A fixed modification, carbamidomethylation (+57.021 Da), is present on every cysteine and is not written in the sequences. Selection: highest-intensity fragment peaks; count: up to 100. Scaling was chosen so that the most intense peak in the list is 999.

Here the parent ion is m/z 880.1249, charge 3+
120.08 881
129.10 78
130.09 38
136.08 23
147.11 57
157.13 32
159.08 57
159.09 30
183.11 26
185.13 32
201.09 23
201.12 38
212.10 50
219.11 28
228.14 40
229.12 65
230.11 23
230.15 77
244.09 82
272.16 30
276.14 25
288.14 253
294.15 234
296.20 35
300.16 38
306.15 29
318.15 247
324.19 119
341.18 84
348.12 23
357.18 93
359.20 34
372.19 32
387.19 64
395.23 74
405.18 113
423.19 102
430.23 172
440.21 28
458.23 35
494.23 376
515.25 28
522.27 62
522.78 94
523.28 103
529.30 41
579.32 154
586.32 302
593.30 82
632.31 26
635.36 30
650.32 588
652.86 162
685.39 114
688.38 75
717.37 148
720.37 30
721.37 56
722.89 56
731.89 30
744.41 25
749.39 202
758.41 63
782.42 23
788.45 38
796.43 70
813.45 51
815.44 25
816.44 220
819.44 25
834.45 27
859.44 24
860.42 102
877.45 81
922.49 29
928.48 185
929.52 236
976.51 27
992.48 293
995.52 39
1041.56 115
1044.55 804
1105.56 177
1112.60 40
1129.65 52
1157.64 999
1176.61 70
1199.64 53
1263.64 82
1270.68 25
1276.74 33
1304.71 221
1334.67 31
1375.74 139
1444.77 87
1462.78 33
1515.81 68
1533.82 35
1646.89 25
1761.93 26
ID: (-17.03)-QLVAQGHVLDLFASALDQVGVAEM(+15.99)K
Certainty: 99%
Modifications: cyclisation to pyroglutamate on the N-terminus and oxidation on M24 | Molecular formula: C117H188N30O37S | Intensity explained: 91% | Bonds covered: 20 of 24 | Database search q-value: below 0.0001 | Measured neutral mass: 2637.353 Da
Ion assignments:
mz,ion
147.11,y1
294.15,y2
423.19,y3
494.23,y4
593.30,y5
650.32,y6
749.39,y7
877.45,y8
992.48,y9
1105.56,y10
1176.61,y11
1263.64,y12
632.31,y12++
1334.67,y13
324.19,b3
395.23,b4
717.37,b7
816.44,b8
929.52,b9
1044.55,b10
522.78,b10++
1157.64,b11
579.32,b11++
1304.71,b12
652.86,b12++
1375.74,b13
688.38,b13++
1462.78,b14
731.89,b14++
1533.82,b15
1646.89,b16
1761.93,b17
129.10,y1-H2O
130.09,y1-NH3
230.15,y2-CH4SO
359.20,y3-CH4SO
405.18,y3-H2O
430.23,y4-CH4SO
529.30,y5-CH4SO
586.32,y6-CH4SO
685.39,y7-CH4SO
813.45,y8-CH4SO
859.44,y8-H2O
860.42,y8-NH3
928.48,y9-CH4SO
1041.56,y10-CH4SO
1112.60,y11-CH4SO
1199.64,y12-CH4SO
1270.68,y13-CH4SO
1444.77,b14-H2O
722.89,b14-H2O++
1515.81,b15-H2O
758.41,b15-H2O++
815.44,b16-NH3++
296.20,a3
788.45,a8
1129.65,a11
157.13,internal-AL-CO
159.08,internal-AS
185.13,internal-AL
201.09,internal-AE
201.12,internal-LD-CO
212.10,internal-ASA-H2O
219.11,internal-FA
228.14,internal-QV
229.12,internal-LD
230.11,internal-ASA
244.09,internal-DQ
272.16,internal-SAL
288.14,internal-FAS-H2O
300.16,internal-ALD
306.15,internal-FAS
348.12,internal-AEM(+15.99)
357.18,internal-LDQ
387.19,internal-SALD
120.08,F immonium
523.28,b10++ isotope

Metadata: The origin of the sample is Arabidopsis thaliana. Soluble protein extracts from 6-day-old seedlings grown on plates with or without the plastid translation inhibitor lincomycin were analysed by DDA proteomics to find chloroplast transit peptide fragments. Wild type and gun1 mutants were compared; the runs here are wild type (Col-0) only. The sample: strain: Col-0; genotype: wild type; material: seedlings (cotyledons); treatment: none (no lincomycin); time: 6 days after sowing; extract: soluble protein fraction. Proteins were cut into peptides with trypsin. Recorded on Q Exactive.